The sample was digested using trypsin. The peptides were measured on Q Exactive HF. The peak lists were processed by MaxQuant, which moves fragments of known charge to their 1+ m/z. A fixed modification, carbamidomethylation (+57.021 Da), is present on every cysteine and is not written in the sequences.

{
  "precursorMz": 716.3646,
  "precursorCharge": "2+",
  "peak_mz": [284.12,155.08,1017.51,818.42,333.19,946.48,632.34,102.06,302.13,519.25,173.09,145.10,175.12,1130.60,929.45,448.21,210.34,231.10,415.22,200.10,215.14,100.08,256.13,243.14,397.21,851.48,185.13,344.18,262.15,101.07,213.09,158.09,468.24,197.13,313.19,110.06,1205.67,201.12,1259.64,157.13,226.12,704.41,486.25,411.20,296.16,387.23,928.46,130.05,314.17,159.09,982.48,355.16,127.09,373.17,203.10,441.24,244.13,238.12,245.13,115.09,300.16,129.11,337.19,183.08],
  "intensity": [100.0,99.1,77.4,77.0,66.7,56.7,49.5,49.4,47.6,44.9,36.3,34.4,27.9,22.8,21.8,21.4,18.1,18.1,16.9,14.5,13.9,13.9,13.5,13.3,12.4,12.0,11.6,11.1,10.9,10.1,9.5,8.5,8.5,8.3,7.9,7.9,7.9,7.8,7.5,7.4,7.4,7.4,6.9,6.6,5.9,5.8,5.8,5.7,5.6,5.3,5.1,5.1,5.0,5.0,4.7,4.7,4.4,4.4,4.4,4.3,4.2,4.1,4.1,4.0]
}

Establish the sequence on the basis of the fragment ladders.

The uncharged mass of the precursor at m/z 716.3646 (2+) is 1430.715 Da.

y ladder as read from the C-terminus, with water plus a proton (19.018) as the base:
y1 175.12: +156.10 = R
y2 262.15: +87.03 = S
y3 333.19: +71.04 = A
y4 448.21: +115.02 = D
y5 519.25: +71.04 = A
y6 632.34: +113.09 = L/I
y7 818.42: +186.08 = W
y8 946.48: +128.06 = Q
y9 1017.51: +71.03 = A
y10 1130.60: +113.09 = L/I
y11 1259.64: +129.04 = E
Delta mass, final y ion to intact peptide (MH+): 172.08 = a gap that could be A + T

b series | from N-terminus | start H+ (1.007):
b2 173.09: +172.08 = a gap that could be A + T
b3 302.13: +129.04 = E
b4 415.22: +113.09 = L/I
b5 486.25: +71.03 = A

What the steps support is [172.08 Da]ELAQWLADASR; they leave the rest open. Leu and Ile weigh the same, so both are written L.

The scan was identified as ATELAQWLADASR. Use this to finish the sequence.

172.08: AT, 172.085 by calculation
Peptide mass: 1430.715 Da (calculated).

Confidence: firm, 99%
Interpreted peaks: Imm-Q at 101.07, Imm-E at 102.06, Imm-R at 129.11, a2 at 145.10, b2-H2O at 155.08, int LA-CO at 157.13, y1-NH3 at 158.09, Imm-W at 159.09, b2 at 173.09, y1 at 175.12, int LA at 185.13, int AQ at 200.10, int TE-CO at 203.10, int TE-H2O at 213.09, int EL-CO at 215.14, int TE at 231.10, int EL at 243.14, y2-NH3 at 245.13, y2 at 262.15, b3-H2O at 284.12, int ELA-H2O at 296.16, int LAD at 300.16, b3 at 302.13, int LAQ at 313.19, int ELA at 314.17, y3 at 333.19, int TEL at 344.18, b4-H2O at 397.21, b4 at 415.22, y4 at 448.21, b5-H2O at 468.24, b5 at 486.25, y5 at 519.25, y6 at 632.34, y7 at 818.42, y8-H2O at 928.46, y8-NH3 at 929.45, y8 at 946.48, y9 at 1017.51, y10 at 1130.60, y11 at 1259.64